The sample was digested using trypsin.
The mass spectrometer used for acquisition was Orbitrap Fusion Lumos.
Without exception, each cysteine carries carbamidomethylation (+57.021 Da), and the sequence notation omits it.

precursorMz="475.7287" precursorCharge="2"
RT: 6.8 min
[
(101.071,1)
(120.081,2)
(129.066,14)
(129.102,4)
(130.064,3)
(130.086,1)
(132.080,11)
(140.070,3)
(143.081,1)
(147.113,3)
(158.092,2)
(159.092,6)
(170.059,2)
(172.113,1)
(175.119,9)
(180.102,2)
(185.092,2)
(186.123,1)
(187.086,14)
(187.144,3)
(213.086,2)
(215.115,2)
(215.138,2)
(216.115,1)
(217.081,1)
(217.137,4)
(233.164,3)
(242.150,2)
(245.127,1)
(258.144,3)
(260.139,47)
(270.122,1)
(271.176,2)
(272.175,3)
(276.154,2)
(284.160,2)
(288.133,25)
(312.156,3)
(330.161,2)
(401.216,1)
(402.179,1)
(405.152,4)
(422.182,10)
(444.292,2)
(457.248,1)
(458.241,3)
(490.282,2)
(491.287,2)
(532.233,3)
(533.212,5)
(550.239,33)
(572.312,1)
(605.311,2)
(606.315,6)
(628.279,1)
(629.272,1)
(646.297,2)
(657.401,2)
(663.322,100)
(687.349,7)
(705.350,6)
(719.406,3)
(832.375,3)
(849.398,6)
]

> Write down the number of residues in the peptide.
Length: 7 residues.

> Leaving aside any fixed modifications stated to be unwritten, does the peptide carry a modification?
No, nothing to report.

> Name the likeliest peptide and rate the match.
TWLQCSR
Estimated confidence: almost certain, 99%
Lower-ranked matches: n/a

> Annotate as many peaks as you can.
175.119: y1
422.182: y3
550.239: y4
663.322: y5
849.398: y6
288.133: b2
401.216: b3
158.092: y1-NH3
245.127: y2-NH3
405.152: y3-NH3
532.233: y4-H2O
533.212: y4-NH3
646.297: y5-NH3
832.375: y6-NH3
270.122: b2-H2O
260.139: a2
242.150: internal LQ
402.179: internal LQC
101.071: imm Q
159.092: imm W

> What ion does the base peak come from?
The peak at m/z 663.322 belongs to y5, i.e. the last 5 residues (LQCSR), charge 1+.

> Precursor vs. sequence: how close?
The m/z calculates to 475.7293, so the error is -1.2 ppm.

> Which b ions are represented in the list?
b2 and b3.

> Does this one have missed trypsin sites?
Missed sites: 0.